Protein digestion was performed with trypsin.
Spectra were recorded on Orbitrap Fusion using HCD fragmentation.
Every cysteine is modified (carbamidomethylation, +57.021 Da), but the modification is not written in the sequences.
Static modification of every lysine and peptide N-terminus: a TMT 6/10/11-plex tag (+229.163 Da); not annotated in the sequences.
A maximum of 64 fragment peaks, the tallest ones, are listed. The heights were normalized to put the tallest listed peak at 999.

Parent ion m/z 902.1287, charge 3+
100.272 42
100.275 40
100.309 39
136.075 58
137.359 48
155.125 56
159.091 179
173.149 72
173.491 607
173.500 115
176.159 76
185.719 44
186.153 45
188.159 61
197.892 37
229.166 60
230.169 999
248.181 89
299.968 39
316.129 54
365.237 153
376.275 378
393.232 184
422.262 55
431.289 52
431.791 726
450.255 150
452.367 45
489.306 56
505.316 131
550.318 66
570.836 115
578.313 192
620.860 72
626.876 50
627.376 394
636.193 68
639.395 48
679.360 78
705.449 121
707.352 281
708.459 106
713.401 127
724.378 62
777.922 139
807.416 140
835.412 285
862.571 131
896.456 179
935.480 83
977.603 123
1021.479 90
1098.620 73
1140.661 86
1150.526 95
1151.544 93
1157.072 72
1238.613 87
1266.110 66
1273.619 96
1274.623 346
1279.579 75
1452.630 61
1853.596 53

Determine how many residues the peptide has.
Peptide length = 16 residues.

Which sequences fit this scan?
  YGQEQWEEGDLYDKEK | 99%

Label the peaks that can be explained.
376.275	y1
505.316	y2
862.571	y3
431.791	y3++
977.603	y4
489.306	y4++
1140.661	y5
570.836	y5++
627.376	y6++
713.401	y8++
777.922	y9++
935.480	y11++
393.232	b1
450.255	b2
578.313	b3
707.352	b4
835.412	b5
1021.479	b6
1150.526	b7
1279.579	b8
365.237	a1
422.262	a2
550.318	a3
679.360	a4
807.416	a5
896.456	precursor-NH3+++
316.129	int WE
136.075	imm Y
159.091	imm W
230.169	intact tag

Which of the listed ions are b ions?
b1, b2, b3, b4, b5, b6, b7 and b8.

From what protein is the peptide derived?
Titin (A0A8D0P1X1), residues 1634 to 1649 (not unique: other genes encoding it, 31).

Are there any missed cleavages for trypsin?
1, located after K14.

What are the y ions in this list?
y1, y2, y3, y4, y5, y6, y8, y9 and y11.